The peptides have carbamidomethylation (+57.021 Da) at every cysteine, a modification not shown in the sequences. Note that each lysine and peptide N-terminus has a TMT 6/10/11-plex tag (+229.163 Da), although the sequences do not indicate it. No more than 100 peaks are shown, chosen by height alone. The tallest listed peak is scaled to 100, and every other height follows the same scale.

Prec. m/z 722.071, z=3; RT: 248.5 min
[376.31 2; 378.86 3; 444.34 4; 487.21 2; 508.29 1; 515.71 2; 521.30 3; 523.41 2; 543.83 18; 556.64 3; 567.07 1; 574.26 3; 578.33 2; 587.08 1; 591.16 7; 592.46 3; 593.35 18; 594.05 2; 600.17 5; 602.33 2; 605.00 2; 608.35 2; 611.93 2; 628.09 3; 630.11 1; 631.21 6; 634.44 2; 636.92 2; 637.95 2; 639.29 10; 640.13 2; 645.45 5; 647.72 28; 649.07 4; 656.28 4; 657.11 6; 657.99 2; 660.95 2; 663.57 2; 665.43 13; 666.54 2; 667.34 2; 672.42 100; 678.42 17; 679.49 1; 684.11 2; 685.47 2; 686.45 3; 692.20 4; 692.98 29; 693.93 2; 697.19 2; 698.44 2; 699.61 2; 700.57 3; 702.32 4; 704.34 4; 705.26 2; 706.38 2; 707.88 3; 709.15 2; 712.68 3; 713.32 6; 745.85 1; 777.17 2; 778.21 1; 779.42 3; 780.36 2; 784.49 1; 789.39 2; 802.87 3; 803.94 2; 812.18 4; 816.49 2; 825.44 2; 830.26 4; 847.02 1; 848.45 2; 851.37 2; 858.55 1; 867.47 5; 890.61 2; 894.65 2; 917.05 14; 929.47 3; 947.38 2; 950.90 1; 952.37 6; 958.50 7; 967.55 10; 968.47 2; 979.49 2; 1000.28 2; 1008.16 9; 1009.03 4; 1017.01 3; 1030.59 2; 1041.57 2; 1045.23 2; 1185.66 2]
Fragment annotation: [(979.49, "y9"), (543.83, "b9^2+"), (593.35, "b10^2+ +V"), (692.98, "b12^2+ +QA"), (867.47, "b15^2+ +GYE"), (917.05, "b16^2+ +V"), (967.55, "b17^2+ +T"), (1008.16, "b18-18^2+")]
First choice: TGLTTLAQAVQAGYEVTVL, good, 90%
Modified residues: only the fixed ones
Calculated monoisotopic mass: 2163.1990 Da
Share of listed intensity explained: 21%
Neutral mass: 2163.191 Da
Residues the ladder does not order: T1-A9, Q11-A12, G13-E15, V18-L19

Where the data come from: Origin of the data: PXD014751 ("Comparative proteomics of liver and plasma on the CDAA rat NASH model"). The sample comes from Rattus norvegicus. Sample details: strain: Han Wistar (RjHan:WI); time: 12 weeks on diet; diet: CDAA and CSAA animals mixed in one TMT plex. Digestion of the proteins employed trypsin. Fragmentation: CID; instrument: Orbitrap Fusion Lumos. The fragment scans are low resolution (about ±0.5 m/z).